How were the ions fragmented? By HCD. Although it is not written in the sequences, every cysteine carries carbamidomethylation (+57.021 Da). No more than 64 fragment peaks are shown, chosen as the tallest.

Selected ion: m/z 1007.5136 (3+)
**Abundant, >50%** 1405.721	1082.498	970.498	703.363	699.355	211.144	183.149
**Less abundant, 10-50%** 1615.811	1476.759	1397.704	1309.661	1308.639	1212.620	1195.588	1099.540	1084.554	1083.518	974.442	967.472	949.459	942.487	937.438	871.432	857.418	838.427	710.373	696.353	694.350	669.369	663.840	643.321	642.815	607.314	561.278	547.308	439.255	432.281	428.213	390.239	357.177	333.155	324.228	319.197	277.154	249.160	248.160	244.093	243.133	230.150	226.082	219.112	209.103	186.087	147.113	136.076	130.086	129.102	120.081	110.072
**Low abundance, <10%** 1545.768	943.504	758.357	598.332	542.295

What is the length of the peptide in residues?
It contains 27 residues.

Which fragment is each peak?
147.113 (y(1) +K), 248.160 (y(2) +T), 319.197 (y(3) +A), 432.281 (y(4) +L), 547.308 (y(5) +D), 710.373 (y(6) +Y), 838.427 (y(7) +Q), 967.472 (y(8) +E), 1082.498 (y(9) +D), 1195.588 (y(10) +L), 1405.721 (y(12) +PL), 703.363 (y(12) 2+), 1476.759 (y(13) +A), 277.154 (b(2) +IY), 390.239 (b(3) +L), 598.332 (b(5) +AH), 669.369 (b(6) +A), 871.432 (b(8) +SD), 970.498 (b(9) +V), 542.295 (b(10) 2+ +L), 1212.620 (b(11) +E), 663.840 (b(12) 2+ +N), 1397.704 (b(13) +A), 699.355 (b(13) 2+), 1615.811 (b(15) +FA), 129.102 (y(1)-H2O), 130.086 (y(1)-NH3), 230.150 (y(2)-H2O), 949.459 (y(8)-H2O), 249.160 (a(2)), 183.149 (int(PL-CO)), 186.087 (int(NA)), 209.103 (int(AH)), 211.144 (int(PL)), 219.112 (int(AF)), 226.082 (int(EN-H2O)), 243.133 (int(LE)), 244.093 (int(EN)), 324.228 (int(PLL)), 333.155 (int(NAF)), 357.177 (int(LEN)), 428.213 (int(LENA)), 439.255 (int(PLLD)), 696.353 (int(PLLDEQ)), 110.072 (H immonium), 120.081 (F immonium), 136.076 (Y immonium)

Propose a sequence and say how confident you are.
IYLAHASDVLENAFAPLLDEQYDLATK, probability 0.99

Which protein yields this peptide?
Golgi phosphoprotein 3 (GOLPH3, Q9H4A6), residues 240 to 266.